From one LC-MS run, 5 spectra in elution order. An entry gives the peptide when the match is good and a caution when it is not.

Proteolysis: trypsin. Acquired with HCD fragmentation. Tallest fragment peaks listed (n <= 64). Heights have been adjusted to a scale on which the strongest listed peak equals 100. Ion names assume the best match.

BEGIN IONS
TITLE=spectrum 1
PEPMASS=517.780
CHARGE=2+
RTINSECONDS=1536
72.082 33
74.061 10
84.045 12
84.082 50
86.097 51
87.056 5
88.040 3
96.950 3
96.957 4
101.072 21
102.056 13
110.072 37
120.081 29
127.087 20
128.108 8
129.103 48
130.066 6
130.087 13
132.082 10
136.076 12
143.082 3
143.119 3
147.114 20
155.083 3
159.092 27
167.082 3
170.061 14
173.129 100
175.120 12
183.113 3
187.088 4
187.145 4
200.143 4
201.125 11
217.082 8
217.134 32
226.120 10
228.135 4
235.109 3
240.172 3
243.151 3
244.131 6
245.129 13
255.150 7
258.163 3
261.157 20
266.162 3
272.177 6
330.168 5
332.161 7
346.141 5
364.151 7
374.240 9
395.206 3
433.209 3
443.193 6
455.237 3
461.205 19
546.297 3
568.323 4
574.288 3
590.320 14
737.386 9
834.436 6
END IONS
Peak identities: y1 +K at 147.114 | y3 +NL at 374.240 | y5 +SE at 590.320 | y6 +F at 737.386 | y7 +P at 834.436 | b2 +TV at 201.125 | y1-H2O at 129.103 | y1-NH3 at 130.087 | b2-H2O at 183.113 | a1 at 74.061 | a2 at 173.129 | int. PFS at 332.161 | int. FSE-H2O at 346.141 | int. FSE at 364.151 | int. PFSE at 461.205 | Imm-V at 72.082 | Imm-E-H2O at 84.045 | Imm-K-NH3 at 84.082 | Imm-L/I at 86.097 | Imm-N at 87.056 | Imm-E at 102.056 | Imm-F at 120.081
Candidates, best first:
- TVPFSENLK | 70%
- TVPFSELNK | 5%
Two adjacent residues could be the other way round.

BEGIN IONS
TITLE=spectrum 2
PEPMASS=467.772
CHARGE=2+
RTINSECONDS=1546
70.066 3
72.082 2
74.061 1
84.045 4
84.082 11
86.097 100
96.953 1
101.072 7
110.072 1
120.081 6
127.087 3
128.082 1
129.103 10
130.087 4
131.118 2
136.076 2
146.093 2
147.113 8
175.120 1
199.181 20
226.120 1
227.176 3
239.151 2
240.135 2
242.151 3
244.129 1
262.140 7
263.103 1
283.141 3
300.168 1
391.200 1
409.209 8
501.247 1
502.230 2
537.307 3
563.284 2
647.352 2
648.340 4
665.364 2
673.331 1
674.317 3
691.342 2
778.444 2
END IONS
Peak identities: -
Candidates, best first: unknown

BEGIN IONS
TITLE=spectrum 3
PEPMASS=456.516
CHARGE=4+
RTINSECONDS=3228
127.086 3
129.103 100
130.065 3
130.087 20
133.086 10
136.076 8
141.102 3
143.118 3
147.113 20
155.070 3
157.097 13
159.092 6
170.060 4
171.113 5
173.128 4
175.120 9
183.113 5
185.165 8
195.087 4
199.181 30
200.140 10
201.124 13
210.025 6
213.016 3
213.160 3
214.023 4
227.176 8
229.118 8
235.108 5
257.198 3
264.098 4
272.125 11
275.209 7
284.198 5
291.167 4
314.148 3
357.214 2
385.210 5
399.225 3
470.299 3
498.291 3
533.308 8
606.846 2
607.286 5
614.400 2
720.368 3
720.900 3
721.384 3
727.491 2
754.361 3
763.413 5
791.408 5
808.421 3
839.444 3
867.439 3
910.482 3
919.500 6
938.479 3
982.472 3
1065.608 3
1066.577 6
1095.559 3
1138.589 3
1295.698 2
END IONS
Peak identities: y1 +K at 147.113 | y2 +K at 275.209 | y9 at 1065.608 | y9²⁺ at 533.308 | y10²⁺ +F at 606.846 | y12²⁺ +DL at 720.900 | b2 +II at 227.176 | b3 +G at 284.198 | b5 +VD at 498.291 | y1-H2O at 129.103 | y1-NH3 at 130.087 | y2-H2O at 257.198 | a2 at 199.181 | a5 at 470.299 | int. GVD at 272.125 | int. IGVD at 385.210
Candidates, best first:
- IIGVDLFSSRFELAKK | 99%

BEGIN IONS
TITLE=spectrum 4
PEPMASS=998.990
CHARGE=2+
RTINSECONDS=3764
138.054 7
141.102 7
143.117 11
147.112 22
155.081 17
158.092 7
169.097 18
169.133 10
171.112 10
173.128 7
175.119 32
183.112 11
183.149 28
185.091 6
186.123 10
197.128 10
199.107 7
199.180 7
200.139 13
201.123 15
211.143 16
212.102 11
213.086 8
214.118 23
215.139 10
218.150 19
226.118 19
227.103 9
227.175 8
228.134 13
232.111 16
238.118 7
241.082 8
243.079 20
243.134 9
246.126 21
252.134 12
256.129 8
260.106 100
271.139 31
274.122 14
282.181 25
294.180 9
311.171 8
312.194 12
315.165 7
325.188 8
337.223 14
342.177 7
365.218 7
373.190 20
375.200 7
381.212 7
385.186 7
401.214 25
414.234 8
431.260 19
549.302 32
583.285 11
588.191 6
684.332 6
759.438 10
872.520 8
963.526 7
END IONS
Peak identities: -
Candidates, best first: unidentified

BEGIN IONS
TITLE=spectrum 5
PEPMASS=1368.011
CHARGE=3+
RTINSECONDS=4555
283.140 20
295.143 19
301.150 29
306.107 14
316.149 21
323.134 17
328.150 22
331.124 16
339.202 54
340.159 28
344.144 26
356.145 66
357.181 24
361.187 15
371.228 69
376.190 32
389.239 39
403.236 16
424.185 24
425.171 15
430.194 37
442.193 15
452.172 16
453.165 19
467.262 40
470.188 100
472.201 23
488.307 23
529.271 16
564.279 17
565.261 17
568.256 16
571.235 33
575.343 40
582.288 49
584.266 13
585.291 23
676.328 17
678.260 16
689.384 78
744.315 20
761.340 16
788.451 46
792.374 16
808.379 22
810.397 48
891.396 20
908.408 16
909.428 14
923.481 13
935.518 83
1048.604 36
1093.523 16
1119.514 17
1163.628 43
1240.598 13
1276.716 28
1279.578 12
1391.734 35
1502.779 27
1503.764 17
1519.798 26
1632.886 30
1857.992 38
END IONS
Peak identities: -
Candidates, best first: unassigned